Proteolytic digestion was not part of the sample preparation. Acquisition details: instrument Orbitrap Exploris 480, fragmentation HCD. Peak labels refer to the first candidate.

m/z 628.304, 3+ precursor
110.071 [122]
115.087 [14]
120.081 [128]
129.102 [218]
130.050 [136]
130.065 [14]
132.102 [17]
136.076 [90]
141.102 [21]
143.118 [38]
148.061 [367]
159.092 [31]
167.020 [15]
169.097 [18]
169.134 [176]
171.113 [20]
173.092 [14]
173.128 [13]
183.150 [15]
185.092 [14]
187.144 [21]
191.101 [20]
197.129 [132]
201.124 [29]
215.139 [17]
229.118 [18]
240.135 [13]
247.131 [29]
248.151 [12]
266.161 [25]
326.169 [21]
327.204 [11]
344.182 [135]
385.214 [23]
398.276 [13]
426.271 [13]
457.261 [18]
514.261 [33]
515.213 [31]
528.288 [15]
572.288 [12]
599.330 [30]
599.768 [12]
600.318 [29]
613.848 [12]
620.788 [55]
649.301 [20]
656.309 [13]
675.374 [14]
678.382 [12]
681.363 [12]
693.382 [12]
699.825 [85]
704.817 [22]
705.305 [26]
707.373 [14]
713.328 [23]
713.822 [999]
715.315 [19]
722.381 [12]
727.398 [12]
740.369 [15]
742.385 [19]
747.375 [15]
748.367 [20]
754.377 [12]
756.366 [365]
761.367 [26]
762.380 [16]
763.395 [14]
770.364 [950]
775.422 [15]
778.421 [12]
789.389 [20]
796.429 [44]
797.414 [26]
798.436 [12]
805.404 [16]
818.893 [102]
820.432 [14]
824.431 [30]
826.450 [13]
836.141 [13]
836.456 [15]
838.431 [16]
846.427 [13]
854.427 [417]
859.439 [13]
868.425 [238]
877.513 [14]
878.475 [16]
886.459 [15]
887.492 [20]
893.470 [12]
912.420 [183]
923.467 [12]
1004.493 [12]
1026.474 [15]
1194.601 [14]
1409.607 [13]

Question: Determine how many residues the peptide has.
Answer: The peptide has 16 residues.

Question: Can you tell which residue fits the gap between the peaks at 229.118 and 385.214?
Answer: The residue mass of arginine (R) is 156.101, which matches the gap of 156.096.

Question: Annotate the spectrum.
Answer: 148.061 (y1), 247.131 (y2), 344.182 (y3), 457.261 (y4), 229.118 (b2), 385.214 (b3), 514.261 (b4), 912.420 (b7), 620.788 (b10^2), 649.301 (b11^2), 713.822 (b12^2), 770.364 (b13^2), 818.893 (b14^2), 868.425 (b15^2), 130.050 (y1-H2O), 326.169 (y3-H2O), 1409.607 (b12-NH3), 704.817 (b12-H2O^2), 705.305 (b12-NH3^2), 761.367 (b13-H2O^2), 201.124 (a2), 169.134 (internal PV-CO), 197.129 (internal PV), 159.092 (imm. W)

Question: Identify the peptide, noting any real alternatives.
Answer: VEREPWDGRDGELPVE, high, 99%

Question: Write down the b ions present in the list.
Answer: b2, b3, b4, b7, b10, b11, b12, b13, b14 and b15.